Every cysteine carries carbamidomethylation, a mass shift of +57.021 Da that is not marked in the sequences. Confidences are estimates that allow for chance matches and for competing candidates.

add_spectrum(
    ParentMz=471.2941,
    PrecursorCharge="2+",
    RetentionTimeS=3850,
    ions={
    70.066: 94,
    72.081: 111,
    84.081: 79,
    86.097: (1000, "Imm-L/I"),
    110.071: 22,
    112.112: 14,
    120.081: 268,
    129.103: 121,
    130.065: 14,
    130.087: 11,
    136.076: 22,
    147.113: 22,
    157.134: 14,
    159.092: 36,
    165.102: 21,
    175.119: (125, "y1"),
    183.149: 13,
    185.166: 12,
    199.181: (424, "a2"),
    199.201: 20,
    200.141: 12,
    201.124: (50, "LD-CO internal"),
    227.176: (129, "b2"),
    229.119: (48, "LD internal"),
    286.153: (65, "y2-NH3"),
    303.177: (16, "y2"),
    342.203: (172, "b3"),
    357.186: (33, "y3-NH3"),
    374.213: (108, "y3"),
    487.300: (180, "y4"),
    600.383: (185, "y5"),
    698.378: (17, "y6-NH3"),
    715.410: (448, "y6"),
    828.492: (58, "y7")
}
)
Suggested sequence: LLDILAQR (confidence 99%)
Formula: C42H76N12O12
Theoretical neutral mass: 940.5706 Da
Error: +3.3 ppm
Explained intensity: 77%
Bonds covered: 7 of 7
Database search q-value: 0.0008
Protein match: Uncharacterized protein (DPMN_128971, A0A9D4K0M9)
Protein's organism: Dreissena polymorpha
Stretches of unproven order: none

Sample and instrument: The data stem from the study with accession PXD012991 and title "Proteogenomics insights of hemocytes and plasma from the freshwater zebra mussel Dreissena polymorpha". Species: Dreissena polymorpha. Enzyme: trypsin. Spectra from Q Exactive.